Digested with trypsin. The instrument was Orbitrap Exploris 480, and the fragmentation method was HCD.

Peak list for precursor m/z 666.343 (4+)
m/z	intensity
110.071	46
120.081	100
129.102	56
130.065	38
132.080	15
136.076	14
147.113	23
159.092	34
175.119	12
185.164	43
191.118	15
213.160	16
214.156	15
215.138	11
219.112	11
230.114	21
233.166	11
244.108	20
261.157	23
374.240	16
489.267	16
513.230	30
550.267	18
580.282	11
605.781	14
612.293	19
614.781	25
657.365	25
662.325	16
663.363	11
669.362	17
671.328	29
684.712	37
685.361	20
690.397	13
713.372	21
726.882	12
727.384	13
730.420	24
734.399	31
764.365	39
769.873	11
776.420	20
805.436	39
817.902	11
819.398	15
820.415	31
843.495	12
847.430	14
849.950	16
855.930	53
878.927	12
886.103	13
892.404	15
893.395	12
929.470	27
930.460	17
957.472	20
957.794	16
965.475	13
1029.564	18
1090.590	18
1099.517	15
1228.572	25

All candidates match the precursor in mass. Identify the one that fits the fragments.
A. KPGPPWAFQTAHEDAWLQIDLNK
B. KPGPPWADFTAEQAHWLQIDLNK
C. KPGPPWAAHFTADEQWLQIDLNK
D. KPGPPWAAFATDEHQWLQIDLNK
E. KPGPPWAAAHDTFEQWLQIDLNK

D, which is KPGPPWAAFATDEHQWLQIDLNK.

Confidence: 0.99
Interpreted peaks: 147.11 [y1] | 261.16 [y2] | 374.24 [y3] | 489.27 [y4] | 730.42 [y6] | 843.50 [y7] | 1029.56 [y8] | 820.42 [y13++] | 855.93 [y14++] | 929.47 [y15++] | 663.36 [b6] | 734.40 [b7] | 805.44 [b8] | 129.10 [y1-H2O] | 110.07 [imm H] | 120.08 [imm F] | 159.09 [imm W]